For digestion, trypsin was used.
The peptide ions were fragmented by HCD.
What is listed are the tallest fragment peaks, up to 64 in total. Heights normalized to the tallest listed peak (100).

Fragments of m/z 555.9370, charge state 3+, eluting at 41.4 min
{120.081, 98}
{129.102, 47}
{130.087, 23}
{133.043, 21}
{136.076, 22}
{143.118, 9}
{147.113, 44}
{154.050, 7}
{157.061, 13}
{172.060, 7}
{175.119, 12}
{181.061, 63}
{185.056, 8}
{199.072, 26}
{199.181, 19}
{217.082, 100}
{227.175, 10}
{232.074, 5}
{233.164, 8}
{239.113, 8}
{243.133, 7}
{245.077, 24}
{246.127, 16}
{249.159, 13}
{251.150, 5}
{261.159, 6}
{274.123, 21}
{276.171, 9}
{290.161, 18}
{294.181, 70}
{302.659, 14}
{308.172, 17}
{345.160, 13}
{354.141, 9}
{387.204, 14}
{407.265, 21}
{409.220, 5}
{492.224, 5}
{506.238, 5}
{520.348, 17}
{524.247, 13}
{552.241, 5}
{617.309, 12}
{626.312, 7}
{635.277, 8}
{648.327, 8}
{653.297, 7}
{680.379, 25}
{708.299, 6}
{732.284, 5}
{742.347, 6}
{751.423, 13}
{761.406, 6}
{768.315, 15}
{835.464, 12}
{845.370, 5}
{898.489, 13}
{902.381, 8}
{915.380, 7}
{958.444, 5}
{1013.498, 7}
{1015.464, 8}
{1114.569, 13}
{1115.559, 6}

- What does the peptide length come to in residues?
  Peptide length = 14 residues.

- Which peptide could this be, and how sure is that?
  {"DEGLHTDFAC[Carbamidomethyl]LIFK": 0.99}

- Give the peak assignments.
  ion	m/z
immonium F	120.081
y1-H2O	129.102
y1-NH3	130.087
immonium C(cam)	133.043
y1	147.113
int(LI-CO)	199.181
a2	217.082
int(LI)	227.175
int(AC[Carbamidomethyl])	232.074
int(IF-CO)	233.164
int(HT)	239.113
b2	245.077
int(C[Carbamidomethyl]L-CO)	246.127
int(LH)	251.150
int(IF)	261.159
int(C[Carbamidomethyl]L)	274.123
y2-H2O	276.171
y2	294.181
int(GLH)	308.172
int(AC[Carbamidomethyl]L)	345.160
int(HTD)	354.141
int(C[Carbamidomethyl]LI)	387.204
y3	407.265
int(GLHT)	409.220
int(FAC[Carbamidomethyl]L)	492.224
y4	520.348
a5	524.247
b5	552.241
y10-H2O^2	617.309
y10^2	626.312
b6-H2O	635.277
b6	653.297
y5	680.379
y6	751.423
b7	768.315
y7	898.489
b8	915.380
y9	1114.569

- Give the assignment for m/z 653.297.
  Peak at m/z 653.297, assigned b6: the first 6 residues (DEGLHT), charge 1+.

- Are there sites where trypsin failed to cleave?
  No missed cleavages.

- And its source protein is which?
  Ribonucleoside diphosphate reductase subunit (EmuJ_000437000, A0A068Y215), residues 207 to 220.